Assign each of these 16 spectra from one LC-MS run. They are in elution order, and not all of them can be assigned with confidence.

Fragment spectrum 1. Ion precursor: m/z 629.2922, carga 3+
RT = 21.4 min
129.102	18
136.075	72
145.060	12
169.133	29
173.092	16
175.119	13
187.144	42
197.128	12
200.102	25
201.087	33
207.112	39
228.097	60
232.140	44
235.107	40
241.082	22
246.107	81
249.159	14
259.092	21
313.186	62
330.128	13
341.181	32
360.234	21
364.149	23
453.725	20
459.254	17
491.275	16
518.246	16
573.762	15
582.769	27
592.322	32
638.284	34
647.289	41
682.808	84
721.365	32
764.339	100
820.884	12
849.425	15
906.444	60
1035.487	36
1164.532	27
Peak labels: 136.08: immonium Y | 145.06: b2 | 173.09: internal AE-CO | 175.12: y1 | 201.09: internal AE | 207.11: internal YA-CO | 228.10: b3-H2O | 232.14: y2 | 235.11: internal YA | 241.08: internal EE-H2O | 246.11: b3 | 259.09: internal EE | 330.13: internal AEE | 341.18: b4-H2O | 360.23: y3 | 364.15: internal YAE | 453.73: y8^2 | 491.28: y4 | 518.25: y9^2 | 573.76: y10-H2O^2 | 582.77: y10^2 | 592.32: y5 | 638.28: y11-H2O^2 | 647.29: y11^2 | 682.81: y12^2 | 721.37: y6 | 764.34: y13^2 | 820.88: y14^2 | 849.43: y7 | 906.44: y8 | 1035.49: y9 | 1164.53: y10
Candidate peptides:
1. SGTIYAEEEGQETMKGR | 0.99

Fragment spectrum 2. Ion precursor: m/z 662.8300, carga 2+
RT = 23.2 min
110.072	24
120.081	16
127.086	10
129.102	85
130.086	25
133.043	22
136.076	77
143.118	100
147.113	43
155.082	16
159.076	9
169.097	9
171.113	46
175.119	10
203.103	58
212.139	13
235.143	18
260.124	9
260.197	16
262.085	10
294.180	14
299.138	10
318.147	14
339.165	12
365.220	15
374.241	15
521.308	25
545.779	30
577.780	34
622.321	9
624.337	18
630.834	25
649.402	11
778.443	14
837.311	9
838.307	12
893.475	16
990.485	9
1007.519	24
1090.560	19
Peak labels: 120.08: immonium F | 129.10: y1-H2O | 130.09: y1-NH3 | 143.12: a2 | 147.11: y1 | 171.11: b2 | 260.20: y2 | 262.09: internal M(+15.99)N | 318.15: b3 | 374.24: y3 | 521.31: y4 | 545.78: y9-CH4SO^2 | 577.78: y9^2 | 630.83: parent-CH4SO^2 | 649.40: y5 | 778.44: y6 | 893.48: y7 | 990.49: y8-NH3 | 1007.52: y8 | 1090.56: y9-CH4SO
Candidate peptides:
1. GIM(+15.99)NDEKFNLK | 0.99

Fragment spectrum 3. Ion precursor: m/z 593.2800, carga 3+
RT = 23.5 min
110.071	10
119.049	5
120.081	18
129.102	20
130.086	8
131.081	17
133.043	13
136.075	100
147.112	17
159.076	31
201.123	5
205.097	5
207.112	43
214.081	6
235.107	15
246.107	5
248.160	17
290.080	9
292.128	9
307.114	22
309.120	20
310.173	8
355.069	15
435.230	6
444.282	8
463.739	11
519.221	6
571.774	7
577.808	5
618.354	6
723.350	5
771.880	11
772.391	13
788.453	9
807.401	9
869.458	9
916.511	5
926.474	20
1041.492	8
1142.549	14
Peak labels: 110.07: immonium H | 129.10: y1-H2O | 130.09: y1-NH3 | 133.04: immonium C(cam) | 136.08: immonium Y | 147.11: y1 | 201.12: internal VT | 207.11: a2 | 235.11: b2 | 248.16: y2 | 290.08: internal C(+57.02)E | 444.28: y4 | 577.81: y11^2 | 618.35: y6 | 771.88: y14^2 | 788.45: y8 | 807.40: y15^2 | 916.51: y9
Candidate peptides:
1. YAC(+57.02)EVTHQGLSSPVTK at M+1 | 0.90

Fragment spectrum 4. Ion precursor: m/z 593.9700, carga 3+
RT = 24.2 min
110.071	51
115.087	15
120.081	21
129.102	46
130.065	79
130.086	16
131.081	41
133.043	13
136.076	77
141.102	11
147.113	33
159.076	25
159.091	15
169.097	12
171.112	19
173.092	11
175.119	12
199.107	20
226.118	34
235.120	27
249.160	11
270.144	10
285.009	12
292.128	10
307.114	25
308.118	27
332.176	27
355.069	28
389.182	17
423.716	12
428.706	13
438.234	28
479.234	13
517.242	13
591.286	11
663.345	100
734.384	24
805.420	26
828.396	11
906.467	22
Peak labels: 110.07: immonium H | 129.10: y1-H2O | 130.09: y1-NH3 | 136.08: immonium Y | 141.10: internal PA-CO | 147.11: y1 | 159.09: immonium W | 169.10: internal PA | 171.11: a2 | 173.09: internal TA | 199.11: b2 | 226.12: internal PQ | 235.12: internal PH | 270.14: b3 | 292.13: internal QY | 332.18: y5^2 | 389.18: internal PQY | 428.71: b8-H2O^2 | 438.23: y3 | 479.23: b9-H2O^2 | 517.24: internal PQYQ | 591.29: b6 | 663.35: y5 | 734.38: y6 | 805.42: y7 | 906.47: y8
Candidate peptides:
1. TPAPHSPWTAAPQYQK | 0.90

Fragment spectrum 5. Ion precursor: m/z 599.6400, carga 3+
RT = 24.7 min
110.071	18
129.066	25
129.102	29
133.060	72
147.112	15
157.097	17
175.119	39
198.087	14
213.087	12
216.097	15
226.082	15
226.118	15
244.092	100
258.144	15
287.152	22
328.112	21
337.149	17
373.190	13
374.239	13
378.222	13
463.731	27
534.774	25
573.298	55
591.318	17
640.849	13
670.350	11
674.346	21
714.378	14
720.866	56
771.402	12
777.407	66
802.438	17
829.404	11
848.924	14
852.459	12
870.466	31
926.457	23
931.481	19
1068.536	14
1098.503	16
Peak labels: 110.07: immonium H | 175.12: y1 | 216.10: a2 | 226.08: b2-H2O | 244.09: b2 | 258.14: internal EK | 287.15: y5^2 | 373.19: internal LC(+57.02)V | 534.77: y9^2 | 573.30: y5 | 591.32: y10^2 | 640.85: y11^2 | 674.35: y6 | 720.87: y12^2 | 777.41: y13^2 | 802.44: y7 | 931.48: y8 | 1068.54: y9
Candidate peptides:
1. N(+0.98)QLC(+57.02)VLHEKTPVSDR | 0.65
2. NQ(+0.98)LC(+57.02)VLHEKTPVSDR | 0.30

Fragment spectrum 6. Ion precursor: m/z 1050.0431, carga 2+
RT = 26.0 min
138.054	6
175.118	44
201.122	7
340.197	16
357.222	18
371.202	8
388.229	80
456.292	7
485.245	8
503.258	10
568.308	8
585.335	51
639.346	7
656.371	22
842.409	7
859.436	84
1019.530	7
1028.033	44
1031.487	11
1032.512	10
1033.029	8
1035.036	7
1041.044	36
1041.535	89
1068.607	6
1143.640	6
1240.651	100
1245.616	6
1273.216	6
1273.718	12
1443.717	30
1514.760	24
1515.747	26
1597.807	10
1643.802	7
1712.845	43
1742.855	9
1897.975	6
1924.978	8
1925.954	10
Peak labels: 175.12: y1 | 201.12: b2 | 340.20: b3-NH3 | 357.22: b3 | 371.20: y3-NH3 | 388.23: y3 | 456.29: b4 | 485.25: y4-NH3 | 568.31: b5-NH3 | 585.34: b5 | 639.35: b6-NH3 | 656.37: b6 | 842.41: y8-NH3 | 859.44: y8 | 1031.49: y10 | 1041.04: parent-H2O^2 | 1041.54: parent-NH3^2 | 1068.61: b10 | 1240.65: b12 | 1245.62: y12 | 1443.72: y14 | 1514.76: y15 | 1597.81: b16 | 1643.80: y16 | 1742.86: y17 | 1924.98: b19
Candidate peptides:
1. SLRVEAPTTLGDNTAANNVR | 0.99

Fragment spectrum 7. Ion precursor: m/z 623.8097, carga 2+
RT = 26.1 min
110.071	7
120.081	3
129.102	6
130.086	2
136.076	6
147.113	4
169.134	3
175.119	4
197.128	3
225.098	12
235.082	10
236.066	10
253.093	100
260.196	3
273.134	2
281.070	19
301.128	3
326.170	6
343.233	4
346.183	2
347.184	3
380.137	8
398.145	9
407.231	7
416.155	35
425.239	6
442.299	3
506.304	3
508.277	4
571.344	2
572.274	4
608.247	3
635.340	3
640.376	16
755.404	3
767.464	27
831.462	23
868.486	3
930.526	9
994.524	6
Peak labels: 110.07: immonium H | 129.10: y1-H2O | 130.09: y1-NH3 | 136.08: immonium Y | 147.11: y1 | 169.13: internal PV-CO | 197.13: internal PV | 225.10: a2 | 235.08: b2-H2O | 253.09: b2 | 260.20: y2 | 273.13: internal HY-CO | 301.13: internal HY | 326.17: internal PVE | 343.23: y3-CH4SO | 398.15: b3-H2O | 407.23: y3 | 416.16: b3 | 425.24: internal PVEV | 442.30: y4-CH4SO | 506.30: y4 | 571.34: y5-CH4SO | 572.27: internal PVEVM(+15.99) | 635.34: y5 | 767.46: y7-CH4SO | 831.46: y7 | 930.53: y8-CH4SO | 994.52: y8
Candidate peptides:
1. DHYPVEVM(+15.99)LK | 0.99

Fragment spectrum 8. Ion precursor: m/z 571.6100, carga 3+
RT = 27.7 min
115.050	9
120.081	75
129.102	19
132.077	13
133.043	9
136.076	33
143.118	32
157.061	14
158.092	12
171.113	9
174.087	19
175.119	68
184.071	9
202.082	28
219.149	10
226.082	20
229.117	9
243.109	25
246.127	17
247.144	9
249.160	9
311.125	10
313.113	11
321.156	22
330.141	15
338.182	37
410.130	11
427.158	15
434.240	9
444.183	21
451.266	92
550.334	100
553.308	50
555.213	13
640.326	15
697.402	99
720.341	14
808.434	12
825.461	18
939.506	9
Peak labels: 120.08: immonium F | 136.08: immonium Y | 158.09: y1-NH3 | 174.09: a2 | 175.12: y1 | 184.07: b2-H2O | 202.08: b2 | 219.15: internal FV-CO | 243.11: internal QN | 247.14: internal FV | 313.11: b3-NH3 | 321.16: y2-NH3 | 330.14: b3 | 338.18: y2 | 427.16: b4-NH3 | 434.24: y3-NH3 | 444.18: b4 | 451.27: y3 | 550.33: y4 | 555.21: b5-NH3 | 697.40: y5 | 808.43: y6-NH3 | 825.46: y6 | 939.51: y7
Candidate peptides:
1. NSQNQSNNQFVLYR at M+1 | 0.90

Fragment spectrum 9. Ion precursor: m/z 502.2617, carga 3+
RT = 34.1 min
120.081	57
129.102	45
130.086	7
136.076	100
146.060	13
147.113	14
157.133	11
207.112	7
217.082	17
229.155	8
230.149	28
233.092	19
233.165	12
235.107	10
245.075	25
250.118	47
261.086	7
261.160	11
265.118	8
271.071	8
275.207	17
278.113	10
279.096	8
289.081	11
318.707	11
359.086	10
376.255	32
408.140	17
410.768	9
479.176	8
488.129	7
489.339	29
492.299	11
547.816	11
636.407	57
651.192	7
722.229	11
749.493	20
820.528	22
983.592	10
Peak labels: 120.08: immonium F | 129.10: y1-H2O | 130.09: y1-NH3 | 136.08: immonium Y | 147.11: y1 | 207.11: internal YA-CO | 217.08: internal DE-CO | 230.15: internal TK | 233.17: internal IF-CO | 235.11: internal YA | 245.08: internal DE | 250.12: a2 | 261.09: b2-NH3 | 261.16: internal IF | 275.21: y2 | 278.11: b2 | 279.10: internal YD | 318.71: y5^2 | 376.26: y3 | 408.14: internal YDE | 410.77: y7^2 | 479.18: internal DEYA | 489.34: y4 | 492.30: y8^2 | 547.82: y9-H2O^2 | 636.41: y5 | 749.49: y6 | 820.53: y7 | 983.59: y8
Candidate peptides:
1. NYDEYAIFLTKK | 0.99

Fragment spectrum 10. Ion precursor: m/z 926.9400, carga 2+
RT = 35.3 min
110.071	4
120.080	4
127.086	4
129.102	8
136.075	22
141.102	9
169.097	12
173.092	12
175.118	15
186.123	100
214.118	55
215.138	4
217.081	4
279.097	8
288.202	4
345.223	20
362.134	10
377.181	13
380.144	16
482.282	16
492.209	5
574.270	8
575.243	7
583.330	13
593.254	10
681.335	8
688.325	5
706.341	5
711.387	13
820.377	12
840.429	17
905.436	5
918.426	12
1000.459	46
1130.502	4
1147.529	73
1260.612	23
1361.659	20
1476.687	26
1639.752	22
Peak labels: 110.07: immonium H | 120.08: immonium F | 136.08: immonium Y | 175.12: y1 | 186.12: a2 | 214.12: b2 | 215.14: internal TL | 217.08: internal DT | 279.10: internal YD | 288.20: y2 | 345.22: y3 | 362.13: internal YDT-H2O | 377.18: b3 | 380.14: internal YDT | 482.28: y4 | 492.21: b4 | 574.27: y9^2 | 575.24: b5-H2O | 583.33: y5 | 593.25: b5 | 681.34: y11^2 | 688.33: b6-H2O | 706.34: b6 | 711.39: y6 | 820.38: y13^2 | 840.43: y7 | 918.43: parent-NH3^2 | 1000.46: y8 | 1130.50: y9-NH3 | 1147.53: y9 | 1260.61: y10 | 1361.66: y11 | 1476.69: y12 | 1639.75: y13
Candidate peptides:
1. NVYDTLFC(+57.02)EQTHGLR | 0.99

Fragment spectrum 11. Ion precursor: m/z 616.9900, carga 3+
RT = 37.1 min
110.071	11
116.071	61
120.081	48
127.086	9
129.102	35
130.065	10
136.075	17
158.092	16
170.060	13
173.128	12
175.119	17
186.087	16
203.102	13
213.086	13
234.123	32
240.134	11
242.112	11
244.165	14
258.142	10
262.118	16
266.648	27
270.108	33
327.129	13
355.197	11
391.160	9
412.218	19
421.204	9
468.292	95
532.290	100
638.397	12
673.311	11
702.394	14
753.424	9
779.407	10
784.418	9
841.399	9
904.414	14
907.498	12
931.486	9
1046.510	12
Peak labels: 120.08: immonium F | 158.09: y1-NH3 | 175.12: y1 | 234.12: a2 | 262.12: b2 | 266.65: y4^2 | 270.11: internal GPD | 327.13: internal GPDG | 391.16: b3 | 468.29: y4-CH4SO | 532.29: y4 | 638.40: y6-CH4SO | 702.39: y6 | 753.42: y7-CH4SO | 779.41: b6 | 907.50: y9-CH4SO
Candidate peptides:
1. NFEKFLVGPDGIPIM(+15.99)R | 0.90

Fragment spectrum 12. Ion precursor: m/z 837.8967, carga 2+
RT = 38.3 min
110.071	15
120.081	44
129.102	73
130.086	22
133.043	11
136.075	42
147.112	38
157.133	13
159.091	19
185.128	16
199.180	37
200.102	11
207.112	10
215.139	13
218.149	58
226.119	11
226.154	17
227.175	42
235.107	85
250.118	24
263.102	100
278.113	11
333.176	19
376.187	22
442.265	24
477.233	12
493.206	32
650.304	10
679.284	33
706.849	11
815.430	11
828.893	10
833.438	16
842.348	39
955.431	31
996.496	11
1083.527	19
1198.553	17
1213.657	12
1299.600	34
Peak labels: 120.08: immonium F | 129.10: y1-H2O | 130.09: y1-NH3 | 133.04: immonium C(cam) | 136.08: immonium Y | 147.11: y1 | 159.09: immonium W | 215.14: internal LT | 218.15: y2 | 235.11: a2 | 263.10: b2 | 333.18: y3 | 376.19: b3 | 477.23: b4 | 493.21: y4 | 650.30: y10^2 | 679.28: y5 | 706.85: y11^2 | 815.43: b7-H2O | 828.89: parent-H2O^2 | 833.44: b7 | 842.35: y6 | 955.43: y7 | 996.50: b8 | 1083.53: y8 | 1198.55: y9 | 1299.60: y10
Candidate peptides:
1. DFLTDKLYWC(+57.02)DAK | 0.99

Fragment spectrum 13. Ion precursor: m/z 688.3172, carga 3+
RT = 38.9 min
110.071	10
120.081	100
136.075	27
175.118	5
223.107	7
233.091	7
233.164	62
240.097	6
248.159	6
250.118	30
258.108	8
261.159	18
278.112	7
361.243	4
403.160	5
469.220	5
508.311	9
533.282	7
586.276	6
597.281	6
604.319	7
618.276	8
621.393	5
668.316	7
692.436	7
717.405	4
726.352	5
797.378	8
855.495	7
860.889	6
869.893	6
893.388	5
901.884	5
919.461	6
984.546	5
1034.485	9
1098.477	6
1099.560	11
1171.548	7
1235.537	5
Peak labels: 110.07: immonium H | 120.08: immonium F | 136.08: immonium Y | 175.12: y1 | 233.16: a2 | 240.10: internal EQ-H2O | 258.11: internal EQ | 261.16: b2 | 469.22: y3 | 533.28: y4-CH4SO | 586.28: y10-CH4SO^2 | 597.28: y4 | 604.32: y5-CH4SO | 618.28: y10^2 | 668.32: y5 | 717.41: y6-CH4SO | 869.89: y14-CH4SO^2 | 893.39: y14-NH3^2 | 901.88: y14^2 | 919.46: y8-CH4SO | 1034.49: y9-CH4SO | 1098.48: y9 | 1171.55: y10-CH4SO | 1235.54: y10
Candidate peptides:
1. FLEQYFHDSDLAQFM(+15.99)R | 0.90
Probable second peptide in the scan: NYDEYAIFLTK (2+, m/z 688.84): 248.16: y2 | 278.11: b2 | 361.24: y3 | 508.31: y4 | 621.39: y5 | 692.44: y6 | 855.50: y7 | 1099.56: y9

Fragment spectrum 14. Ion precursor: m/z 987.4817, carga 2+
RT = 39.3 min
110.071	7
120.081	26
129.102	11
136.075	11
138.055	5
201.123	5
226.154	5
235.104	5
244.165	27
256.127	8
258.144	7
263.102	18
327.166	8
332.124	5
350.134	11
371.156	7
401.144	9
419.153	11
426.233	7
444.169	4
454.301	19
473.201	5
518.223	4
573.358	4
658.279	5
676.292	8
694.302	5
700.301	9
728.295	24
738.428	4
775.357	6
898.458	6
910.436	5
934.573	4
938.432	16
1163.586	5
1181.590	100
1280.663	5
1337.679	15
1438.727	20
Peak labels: 110.07: immonium H | 120.08: immonium F | 129.10: y1-H2O | 201.12: internal VT | 226.15: y2-H2O | 235.10: a2 | 244.17: y2 | 258.14: internal VTG | 263.10: b2 | 332.12: b3-H2O | 350.13: b3 | 419.15: b4-H2O | 444.17: internal PWC(+57.02) | 454.30: y4 | 518.22: b5-H2O | 676.29: b7-H2O | 694.30: b7 | 728.30: internal PWC(+57.02)FH | 738.43: y6 | 775.36: b8-H2O | 898.46: y7 | 1181.59: y9 | 1280.66: y10 | 1337.68: y11 | 1438.73: y12
Candidate peptides:
1. FDSSVTGVPWC(+57.02)FHPLPK | 0.99

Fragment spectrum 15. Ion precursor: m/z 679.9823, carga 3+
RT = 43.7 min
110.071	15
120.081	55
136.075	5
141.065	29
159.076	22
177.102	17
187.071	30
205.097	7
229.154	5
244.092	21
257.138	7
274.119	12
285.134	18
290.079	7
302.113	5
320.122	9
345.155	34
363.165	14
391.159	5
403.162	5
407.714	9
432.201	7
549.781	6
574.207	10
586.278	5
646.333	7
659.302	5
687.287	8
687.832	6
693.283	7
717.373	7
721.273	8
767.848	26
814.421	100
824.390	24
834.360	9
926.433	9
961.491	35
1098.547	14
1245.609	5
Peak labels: 110.07: immonium H | 120.08: immonium F | 159.08: a2 | 177.10: internal GF-CO | 187.07: b2 | 205.10: internal GF | 229.15: y2 | 244.09: b3 | 257.14: internal FH-CO | 274.12: internal LC(+57.02) | 285.13: internal FH | 290.08: internal C(+57.02)E | 320.12: internal DGF | 363.17: a4 | 391.16: b4 | 403.16: internal LC(+57.02)E | 407.71: y7^2 | 432.20: internal FHF | 549.78: y9^2 | 574.21: internal C(+57.02)EFH | 586.28: internal PATC(+57.02)R | 646.33: y5 | 687.83: y11^2 | 717.37: y6 | 767.85: y12^2 | 814.42: y7 | 824.39: y13^2 | 926.43: y15^2 | 961.49: y8 | 1098.55: y9 | 1245.61: y10
Candidate peptides:
1. ADGFLC(+57.02)EFHFPATC(+57.02)RPL | 0.99

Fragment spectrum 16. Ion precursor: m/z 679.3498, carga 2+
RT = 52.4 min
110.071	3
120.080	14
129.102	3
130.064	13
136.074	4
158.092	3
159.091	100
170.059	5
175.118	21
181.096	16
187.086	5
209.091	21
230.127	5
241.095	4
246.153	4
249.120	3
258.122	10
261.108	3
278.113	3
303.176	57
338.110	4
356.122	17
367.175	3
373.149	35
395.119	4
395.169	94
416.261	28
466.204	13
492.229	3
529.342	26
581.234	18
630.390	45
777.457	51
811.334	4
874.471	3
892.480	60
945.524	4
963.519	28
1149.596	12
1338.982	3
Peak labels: 120.08: immonium F | 158.09: y1-NH3 | 159.09: immonium W | 175.12: y1 | 181.10: a2 | 209.09: b2 | 230.13: internal WA-CO | 246.15: y2 | 249.12: internal FT | 258.12: internal WA | 303.18: y3 | 367.18: a3 | 373.15: internal WAD | 395.17: b3 | 416.26: y4 | 466.20: b4 | 529.34: y5 | 581.23: b5 | 630.39: y6 | 777.46: y7 | 811.33: b7-H2O | 874.47: y8-H2O | 892.48: y8 | 963.52: y9 | 1149.60: y10
Candidate peptides:
1. (-17.03)-QPWADFTLLGAR | 0.99

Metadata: Source organism: Homo sapiens. The sample: material: urine; clinical group: healthy; extract: protein fraction (ultrafiltration retentate, digested); fraction: fraction 6; method: LC-MS/MS, Q Exactive. The fragments were produced by HCD.